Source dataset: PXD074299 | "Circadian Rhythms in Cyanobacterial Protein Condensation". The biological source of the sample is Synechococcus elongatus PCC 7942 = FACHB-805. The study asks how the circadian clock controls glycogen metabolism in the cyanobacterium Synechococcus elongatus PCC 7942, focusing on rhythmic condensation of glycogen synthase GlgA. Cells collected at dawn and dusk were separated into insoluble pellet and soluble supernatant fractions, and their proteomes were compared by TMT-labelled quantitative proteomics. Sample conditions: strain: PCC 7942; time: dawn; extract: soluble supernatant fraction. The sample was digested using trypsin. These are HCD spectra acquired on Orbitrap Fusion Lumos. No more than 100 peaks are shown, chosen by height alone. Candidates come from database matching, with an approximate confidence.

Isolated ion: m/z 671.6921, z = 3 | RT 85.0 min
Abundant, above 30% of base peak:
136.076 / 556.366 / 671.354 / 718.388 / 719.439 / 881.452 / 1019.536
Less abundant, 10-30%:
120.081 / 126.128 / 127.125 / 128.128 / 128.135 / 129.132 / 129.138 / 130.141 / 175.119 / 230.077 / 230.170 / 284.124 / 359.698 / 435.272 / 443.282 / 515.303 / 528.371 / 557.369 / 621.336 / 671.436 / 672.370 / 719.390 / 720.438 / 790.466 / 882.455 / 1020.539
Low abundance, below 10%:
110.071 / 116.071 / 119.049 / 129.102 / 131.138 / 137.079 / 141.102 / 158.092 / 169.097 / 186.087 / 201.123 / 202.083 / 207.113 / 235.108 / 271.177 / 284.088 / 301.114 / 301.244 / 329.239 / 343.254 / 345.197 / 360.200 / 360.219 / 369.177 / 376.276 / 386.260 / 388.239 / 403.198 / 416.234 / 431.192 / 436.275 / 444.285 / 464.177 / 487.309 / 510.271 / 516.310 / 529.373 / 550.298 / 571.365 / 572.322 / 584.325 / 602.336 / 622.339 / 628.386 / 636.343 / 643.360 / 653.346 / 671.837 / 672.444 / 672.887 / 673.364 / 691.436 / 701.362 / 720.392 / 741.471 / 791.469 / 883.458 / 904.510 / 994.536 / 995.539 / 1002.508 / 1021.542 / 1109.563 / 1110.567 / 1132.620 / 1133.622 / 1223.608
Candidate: (+229.16)-VGGIYANDIYPADFIR
Assignment confidence: 99%
Theoretical neutral mass: 2012.0570 Da | Intensity explained: 75% | Bonds covered: 13 of 15 | Measured neutral mass: 2012.054 Da | Order not shown by the fragments: Y5-A6, F14-I15
Annotation:
175.12  y1 +R
435.27  y3 +FI
550.30  y4 +D
621.34  y5 +A
718.39  y6 +P
359.70  y6^2
881.45  y7 +Y
994.54  y8 +I
1109.56  y9 +D
1223.61  y10 +N
329.24  b1 +(+229.16)-V
386.26  b2 +G
443.28  b3 +G
556.37  b4 +I
790.47  b6 +YA
904.51  b7 +N
1019.54  b8 +D
1132.62  b9 +I
158.09  y1-NH3
271.18  y2-NH3
701.36  y6-NH3
1002.51  b8-NH3
301.24  a1
528.37  a4
141.10  internal PA-CO
169.10  internal PA
186.09  internal AN
202.08  internal ND-CO
207.11  internal YA-CO
230.08  internal ND
235.11  internal YA
284.12  internal PAD
301.11  internal AND
431.19  internal PADF
464.18  internal YAND
120.08  Imm-F
136.08  Imm-Y
230.17  cleaved tag
126.13  reporter ion
127.13  reporter ion
128.13  reporter ion
128.14  reporter ion
129.13  reporter ion
129.14  reporter ion
130.14  reporter ion
131.14  reporter ion
137.08  Imm-Y isotope
360.20  y6^2 isotope
436.28  y3 isotope
444.29  b3 isotope
529.37  a4 isotope
557.37  b4 isotope
622.34  y5 isotope
719.39  y6 isotope
720.39  y6 2nd isotope
791.47  b6 isotope
882.46  y7 isotope
883.46  y7 2nd isotope
995.54  y8 isotope
1020.54  b8 isotope
1021.54  b8 2nd isotope
1110.57  y9 isotope
1133.62  b9 isotope